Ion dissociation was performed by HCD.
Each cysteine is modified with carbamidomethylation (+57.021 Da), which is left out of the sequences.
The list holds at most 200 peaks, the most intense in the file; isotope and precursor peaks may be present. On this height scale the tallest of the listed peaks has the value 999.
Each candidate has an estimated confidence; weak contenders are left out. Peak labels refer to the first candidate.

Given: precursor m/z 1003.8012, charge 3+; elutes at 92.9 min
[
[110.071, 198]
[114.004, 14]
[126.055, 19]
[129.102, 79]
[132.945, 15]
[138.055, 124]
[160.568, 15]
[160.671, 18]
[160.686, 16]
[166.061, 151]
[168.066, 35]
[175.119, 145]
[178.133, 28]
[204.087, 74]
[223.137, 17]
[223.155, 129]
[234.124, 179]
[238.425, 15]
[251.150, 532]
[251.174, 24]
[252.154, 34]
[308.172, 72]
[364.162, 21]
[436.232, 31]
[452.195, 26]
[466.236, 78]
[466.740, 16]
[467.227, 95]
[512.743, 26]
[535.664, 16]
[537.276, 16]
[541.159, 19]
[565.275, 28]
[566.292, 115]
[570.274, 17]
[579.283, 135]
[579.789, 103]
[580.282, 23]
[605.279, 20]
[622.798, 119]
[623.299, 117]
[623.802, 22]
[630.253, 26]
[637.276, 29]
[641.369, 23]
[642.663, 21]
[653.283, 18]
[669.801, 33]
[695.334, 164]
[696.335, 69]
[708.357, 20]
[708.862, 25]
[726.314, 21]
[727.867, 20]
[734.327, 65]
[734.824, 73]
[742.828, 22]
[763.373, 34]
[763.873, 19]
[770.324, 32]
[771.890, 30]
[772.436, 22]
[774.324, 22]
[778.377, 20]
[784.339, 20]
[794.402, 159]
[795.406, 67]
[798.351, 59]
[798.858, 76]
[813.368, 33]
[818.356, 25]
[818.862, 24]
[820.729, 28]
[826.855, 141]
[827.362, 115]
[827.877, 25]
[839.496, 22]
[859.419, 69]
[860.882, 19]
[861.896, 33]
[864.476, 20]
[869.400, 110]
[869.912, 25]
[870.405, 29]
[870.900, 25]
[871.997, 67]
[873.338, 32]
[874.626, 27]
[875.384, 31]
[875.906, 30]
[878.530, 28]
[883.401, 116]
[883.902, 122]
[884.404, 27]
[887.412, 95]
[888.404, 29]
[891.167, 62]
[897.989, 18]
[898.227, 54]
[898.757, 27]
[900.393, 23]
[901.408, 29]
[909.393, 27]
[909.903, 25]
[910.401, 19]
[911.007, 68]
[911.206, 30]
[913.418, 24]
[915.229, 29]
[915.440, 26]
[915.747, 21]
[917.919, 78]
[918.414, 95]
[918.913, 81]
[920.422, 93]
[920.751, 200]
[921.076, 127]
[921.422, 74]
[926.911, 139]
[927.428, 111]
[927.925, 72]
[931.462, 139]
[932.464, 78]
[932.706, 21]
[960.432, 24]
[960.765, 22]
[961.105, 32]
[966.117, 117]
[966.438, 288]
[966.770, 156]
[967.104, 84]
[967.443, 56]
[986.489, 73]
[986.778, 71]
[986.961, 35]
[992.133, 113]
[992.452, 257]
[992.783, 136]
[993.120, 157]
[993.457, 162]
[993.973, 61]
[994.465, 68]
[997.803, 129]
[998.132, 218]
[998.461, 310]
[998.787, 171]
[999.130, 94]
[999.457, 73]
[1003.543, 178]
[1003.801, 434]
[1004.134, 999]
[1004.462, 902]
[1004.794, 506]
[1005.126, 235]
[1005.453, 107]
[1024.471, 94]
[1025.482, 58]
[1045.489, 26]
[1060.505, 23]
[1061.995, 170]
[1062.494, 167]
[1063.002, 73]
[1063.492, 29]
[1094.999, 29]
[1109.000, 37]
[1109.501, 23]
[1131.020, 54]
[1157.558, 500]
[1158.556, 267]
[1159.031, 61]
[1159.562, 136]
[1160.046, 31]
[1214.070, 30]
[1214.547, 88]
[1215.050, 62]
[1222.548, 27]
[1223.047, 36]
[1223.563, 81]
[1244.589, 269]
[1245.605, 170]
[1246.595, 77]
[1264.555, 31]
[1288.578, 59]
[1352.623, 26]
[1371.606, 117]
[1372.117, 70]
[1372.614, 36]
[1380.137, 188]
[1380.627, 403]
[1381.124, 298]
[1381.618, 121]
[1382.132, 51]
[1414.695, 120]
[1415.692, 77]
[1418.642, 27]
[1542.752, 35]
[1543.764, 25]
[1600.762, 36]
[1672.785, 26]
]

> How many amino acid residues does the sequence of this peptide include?
26 amino acid residues.

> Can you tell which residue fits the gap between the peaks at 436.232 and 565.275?
Observed 129.043, residue mass 129.043, matched to glutamate (E).

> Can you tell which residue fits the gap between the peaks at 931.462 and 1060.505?
gap=129.043; residue=glutamate (E); residue mass=129.043

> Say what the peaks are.
110.071 is imm(H), 175.119 is y1, 223.155 is a2, 251.150 is b2, 252.154 is b2 iso1, 308.172 is b3, 364.162 is PEH internal, 436.232 is b4, 466.236 is y7++, 466.740 is y7++ iso1, 467.227 is y3, 512.743 is b9++, 537.276 is a5, 565.275 is b5, 566.292 is y4, 570.274 is y9-H2O++, 579.283 is y9++, 579.789 is y9++ iso1, 605.279 is b11++, 622.798 is y10++, 623.299 is y10++ iso1, 623.802 is y10++ iso2, 669.801 is b12++, 695.334 is y5, 696.335 is y5 iso1, 734.327 is b13++, 734.824 is b13++ iso1, 763.373 is y13-NH3++, 763.873 is y13-NH3++ iso1, 794.402 is y6, 795.406 is y6 iso1, 798.351 is b14++, 798.858 is b14++ iso1, 826.855 is b15++, 827.362 is b15++ iso1, 859.419 is a8, 869.400 is b8-H2O, 870.405 is b8-H2O iso1, 883.401 is b16++, 883.902 is b16++ iso1, 884.404 is b16++ iso2, 887.412 is b8, 901.408 is y23+++, 917.919 is b17-H2O++, 918.414 is b17-H2O++ iso1, 918.913 is b17-H2O++ iso2, 920.422 is y24+++, 920.751 is y24+++ iso1, 926.911 is b17++, 931.462 is y7, 932.464 is y7 iso1, 966.438 is b18-H2O++, 997.803 is parent-H2O+++, 998.132 is parent-H2O+++ iso1, 998.461 is parent-H2O+++ iso2, 998.787 is parent-H2O+++ iso3, 1003.801 is parent+++, 1004.134 is parent+++ iso1, 1004.462 is parent+++ iso2, 1004.794 is parent+++ iso3, 1024.471 is b9, 1025.482 is b9 iso1, 1060.505 is y8, 1061.995 is y18++, 1062.494 is y18++ iso1, 1063.002 is y18++ iso2, 1157.558 is y9, 1158.556 is y9 iso1, 1159.031 is y20++, 1159.562 is y9 iso2, 1214.547 is y21-NH3++, 1215.050 is y21-NH3++ iso1, 1222.548 is b22++, 1223.047 is b22++ iso1, 1244.589 is y10, 1371.606 is y24-NH3++, 1372.117 is y24-NH3++ iso1, 1372.614 is y24-NH3++ iso2, 1414.695 is y12, 1415.692 is y12 iso1, 1542.752 is y13, 1543.764 is y13 iso1

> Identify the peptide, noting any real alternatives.
#1 LHGQEQGHHGQEEQGLSPEHVEVYER 0.99